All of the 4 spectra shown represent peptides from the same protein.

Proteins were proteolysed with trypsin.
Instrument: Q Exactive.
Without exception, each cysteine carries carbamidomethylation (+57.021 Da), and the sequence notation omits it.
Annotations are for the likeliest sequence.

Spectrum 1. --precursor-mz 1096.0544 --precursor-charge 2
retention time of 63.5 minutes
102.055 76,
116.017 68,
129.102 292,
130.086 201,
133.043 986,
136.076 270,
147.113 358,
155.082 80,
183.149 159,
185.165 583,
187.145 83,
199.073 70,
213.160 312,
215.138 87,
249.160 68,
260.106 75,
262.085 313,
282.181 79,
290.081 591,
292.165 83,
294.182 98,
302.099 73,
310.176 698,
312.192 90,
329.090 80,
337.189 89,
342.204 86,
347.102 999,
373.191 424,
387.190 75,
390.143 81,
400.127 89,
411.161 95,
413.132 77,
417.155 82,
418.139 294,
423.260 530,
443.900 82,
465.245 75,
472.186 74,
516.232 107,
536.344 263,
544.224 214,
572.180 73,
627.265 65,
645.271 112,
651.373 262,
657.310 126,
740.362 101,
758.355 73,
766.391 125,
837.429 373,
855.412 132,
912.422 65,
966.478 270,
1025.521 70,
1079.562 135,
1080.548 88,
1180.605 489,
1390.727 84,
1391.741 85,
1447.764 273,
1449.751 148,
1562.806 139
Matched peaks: 147.11 -> y1 +K, 310.18 -> y2 +Y, 423.26 -> y3 +L, 536.34 -> y4 +I, 651.37 -> y5 +D, 766.39 -> y6 +D, 837.43 -> y7 +A, 966.48 -> y8 +E, 1079.56 -> y9 +L, 1180.61 -> y10 +T, 1447.76 -> y13 +GPI, 213.16 -> b2 +LV, 373.19 -> b3 +C, 129.10 -> y1-H2O, 130.09 -> y1-NH3, 292.17 -> y2-H2O, 185.17 -> a2, 155.08 -> internal GP, 187.15 -> internal IT-CO, 215.14 -> internal IT, 260.11 -> internal VC, 262.09 -> internal CE-CO, 290.08 -> internal CE, 294.18 -> internal PIT-H2O, 302.10 -> internal ADD, 312.19 -> internal PIT, 329.09 -> internal CEG-H2O, 342.20 -> internal DIL, 347.10 -> internal CEG, 418.14 -> internal CEGA, 102.06 -> immonium E, 133.04 -> immonium C(cam), 136.08 -> immonium Y
Candidate peptides:
#1 LVCEGANGPITLEADDILYK [high]

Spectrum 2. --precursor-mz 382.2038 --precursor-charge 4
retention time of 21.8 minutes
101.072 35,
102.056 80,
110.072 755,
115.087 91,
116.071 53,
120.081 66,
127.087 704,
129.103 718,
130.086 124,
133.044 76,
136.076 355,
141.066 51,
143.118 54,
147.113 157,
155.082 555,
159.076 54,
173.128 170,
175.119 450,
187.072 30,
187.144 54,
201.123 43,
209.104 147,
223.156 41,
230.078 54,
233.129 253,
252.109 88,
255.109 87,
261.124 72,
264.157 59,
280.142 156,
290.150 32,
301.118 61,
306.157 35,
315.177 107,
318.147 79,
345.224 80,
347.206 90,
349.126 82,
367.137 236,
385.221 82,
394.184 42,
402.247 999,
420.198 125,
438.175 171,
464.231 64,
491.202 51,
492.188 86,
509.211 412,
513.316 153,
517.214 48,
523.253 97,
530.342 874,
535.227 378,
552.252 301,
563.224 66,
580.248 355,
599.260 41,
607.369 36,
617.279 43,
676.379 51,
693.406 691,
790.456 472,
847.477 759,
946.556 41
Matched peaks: 175.12 -> y1 +R, 345.22 -> y3 +GI, 402.25 -> y4 +G, 530.34 -> y5 +K, 693.41 -> y6 +Y, 347.21 -> y6^2, 790.46 -> y7 +P, 264.16 -> y7^3, 847.48 -> y8 +G, 946.56 -> y9 +V, 280.14 -> b3 +AAH, 394.18 -> b4 +N, 509.21 -> b5 +D, 255.11 -> b5^2, 580.25 -> b6 +A, 385.22 -> y4-NH3, 513.32 -> y5-NH3, 676.38 -> y6-NH3, 491.20 -> b5-H2O, 492.19 -> b5-NH3, 563.22 -> b6-NH3, 115.09 -> a2, 552.25 -> a6, 127.09 -> internal GP-CO, 155.08 -> internal GP, 159.08 -> internal DA-CO, 187.07 -> internal DA, 209.10 -> internal AH, 230.08 -> internal ND, 233.13 -> internal PY-CO, 252.11 -> internal HN, 261.12 -> internal PY, 318.15 -> internal GPY, 367.14 -> internal HND, 438.18 -> internal AHND, 110.07 -> immonium H, 136.08 -> immonium Y
Candidate peptides:
#1 AAHNDAVGPYKGGIR [high]

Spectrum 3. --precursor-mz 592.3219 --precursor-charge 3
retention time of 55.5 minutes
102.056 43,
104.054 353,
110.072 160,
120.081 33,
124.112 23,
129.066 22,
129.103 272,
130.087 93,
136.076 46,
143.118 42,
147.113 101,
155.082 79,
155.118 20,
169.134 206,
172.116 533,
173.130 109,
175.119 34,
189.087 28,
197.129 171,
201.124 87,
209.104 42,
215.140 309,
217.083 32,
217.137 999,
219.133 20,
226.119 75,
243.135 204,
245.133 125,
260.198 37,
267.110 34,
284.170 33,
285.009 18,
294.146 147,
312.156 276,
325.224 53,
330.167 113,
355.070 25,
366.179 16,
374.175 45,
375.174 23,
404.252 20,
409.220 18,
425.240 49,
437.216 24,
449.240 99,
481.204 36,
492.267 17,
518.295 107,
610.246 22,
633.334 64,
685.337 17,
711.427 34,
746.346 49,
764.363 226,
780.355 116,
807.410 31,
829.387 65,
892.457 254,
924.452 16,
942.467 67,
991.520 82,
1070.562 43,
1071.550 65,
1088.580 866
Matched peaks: 147.11 -> y1 +K, 260.20 -> y2 +I, 404.25 -> y4 +GS, 518.30 -> y5 +N, 764.36 -> y7 +MD, 892.46 -> y8 +K, 991.52 -> y9 +V, 1088.58 -> y10 +P, 245.13 -> b2 +MI, 374.18 -> b3 +E, 129.10 -> y1-H2O, 130.09 -> y1-NH3, 746.35 -> y7-H2O, 1070.56 -> y10-H2O, 1071.55 -> y10-NH3, 217.14 -> a2, 169.13 -> internal PV-CO, 173.13 -> internal IS-CO, 197.13 -> internal PV, 201.12 -> internal IS, 215.14 -> internal IE-CO, 243.14 -> internal IE, 312.16 -> internal EIS-H2O, 325.22 -> internal PVK, 330.17 -> internal EIS, 685.34 -> internal PVKMDN, 102.06 -> immonium E, 104.05 -> immonium M
Candidate peptides:
#1 MIEISIPVKMDNGSIK [high]

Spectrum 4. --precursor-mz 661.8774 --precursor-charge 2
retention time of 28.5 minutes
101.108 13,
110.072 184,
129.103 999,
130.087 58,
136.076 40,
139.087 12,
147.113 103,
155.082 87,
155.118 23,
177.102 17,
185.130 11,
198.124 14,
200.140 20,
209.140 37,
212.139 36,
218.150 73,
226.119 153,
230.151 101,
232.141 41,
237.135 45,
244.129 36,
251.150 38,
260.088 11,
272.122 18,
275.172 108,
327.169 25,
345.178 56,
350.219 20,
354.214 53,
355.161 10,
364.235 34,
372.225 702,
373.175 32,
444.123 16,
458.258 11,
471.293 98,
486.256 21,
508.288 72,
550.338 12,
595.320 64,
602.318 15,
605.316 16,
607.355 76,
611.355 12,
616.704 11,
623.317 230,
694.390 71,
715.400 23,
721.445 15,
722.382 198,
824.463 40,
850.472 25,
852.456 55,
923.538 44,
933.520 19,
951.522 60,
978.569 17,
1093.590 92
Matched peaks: 147.11 -> y1 +K, 218.15 -> y2 +A, 275.17 -> y3 +G, 372.23 -> y4 +P, 471.29 -> y5 +V, 721.45 -> y7 +LH, 978.57 -> y10 +GSL, 1093.59 -> y11 +D, 611.36 -> y12^2 +K, 230.15 -> b2 +TK, 345.18 -> b3 +D, 602.32 -> b6 +GSL, 715.40 -> b7 +L, 852.46 -> b8 +H, 951.52 -> b9 +V, 129.10 -> y1-H2O, 130.09 -> y1-NH3, 200.14 -> y2-H2O, 354.21 -> y4-H2O, 212.14 -> b2-H2O, 327.17 -> b3-H2O, 933.52 -> b9-H2O, 824.46 -> a8, 923.54 -> a9, 155.08 -> internal PG, 209.14 -> internal HV-CO, 226.12 -> internal PGA, 237.14 -> internal HV, 244.13 -> internal KD, 251.15 -> internal LH, 260.09 -> internal DGS, 350.22 -> internal LHV, 364.24 -> internal LLH, 373.18 -> internal DGSL, 101.11 -> immonium K, 110.07 -> immonium H
Candidate peptides:
#1 TKDGSLLHVPGAK [high]

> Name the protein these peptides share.
Glutamate dehydrogenase (HMPREF9195_02299, A0AA87NKC4, Treponema medium).

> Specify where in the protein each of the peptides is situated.
MIEISIPVKMDNGSIK (39-54), AAHNDAVGPYKGGIR (61-75), TKDGSLLHVPGAK (269-281), LVCEGANGPITLEADDILYK (317-336).

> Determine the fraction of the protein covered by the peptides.
Covered: 64 of 421 residues = 15%.